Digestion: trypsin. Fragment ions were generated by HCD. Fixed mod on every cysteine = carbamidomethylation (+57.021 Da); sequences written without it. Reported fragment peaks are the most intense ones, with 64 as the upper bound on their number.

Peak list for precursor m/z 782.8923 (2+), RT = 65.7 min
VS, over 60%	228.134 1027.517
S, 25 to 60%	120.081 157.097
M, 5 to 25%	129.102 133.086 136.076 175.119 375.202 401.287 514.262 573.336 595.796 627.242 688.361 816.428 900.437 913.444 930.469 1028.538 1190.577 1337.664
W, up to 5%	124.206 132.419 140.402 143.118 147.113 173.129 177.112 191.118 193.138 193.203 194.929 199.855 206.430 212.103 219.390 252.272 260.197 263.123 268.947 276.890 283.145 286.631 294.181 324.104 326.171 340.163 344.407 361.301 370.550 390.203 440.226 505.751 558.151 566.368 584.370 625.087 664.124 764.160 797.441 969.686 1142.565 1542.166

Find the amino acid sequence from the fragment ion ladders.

The neutral mass of the precursor (m/z 782.8923, 2+) is 1563.770 Da.

y-ion series, C-terminus onward, starting at 19.018 (water plus a proton):
y1 175.119: +156.101 = R
y3 401.287: +226.168 = tentatively L/I + L/I
y5 573.336: +172.049 = tentatively D + G, order unknown
y6 688.361: +115.025 = D
y7 816.428: +128.067 = Q
y8 930.469: +114.041 = N
y9 1027.517: +97.048 = P
y10 1190.577: +163.060 = Y
Subtracting the last y ion from MH+: 374.20 = a gap of unknown composition

b ions read from the N-terminal end; the starting point is a proton (1.007):
b? 157.097: +156.090 = tentatively R, or G + V, order unknown
b? 228.134: +71.037 = A
b? 375.202: +147.068 = F

So far the sequence reads {156.090}AFYPNQD{172.049}{226.168}R, with masses in place of the unread parts.

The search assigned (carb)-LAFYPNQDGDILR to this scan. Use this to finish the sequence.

156.090 = (carb)-L (calculated 156.090)
172.049 = GD (calculated 172.048)
226.168 = IL (calculated 226.168)
Peptide mass: 1563.768 Da (calculated).

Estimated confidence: 99%
Peak assignments: y1+ +R = 175.12 | y3+ +IL = 401.29 | y5+ +GD = 573.34 | y6+ +D = 688.36 | y7+ +Q = 816.43 | y8+ +N = 930.47 | y9+ +P = 1027.52 | y9++ = 514.26 | y10+ +Y = 1190.58 | y10++ = 595.80 | b1+ +(carb)-L = 157.10 | b2+ +A = 228.13 | b3+ +F = 375.20 | y8-NH3+ = 913.44 | y9-NH3++ = 505.75 | a1+ = 129.10 | internal PN = 212.10 | internal PNQ = 340.16 | internal PNQDGD = 627.24 | imm(F) = 120.08 | imm(Y) = 136.08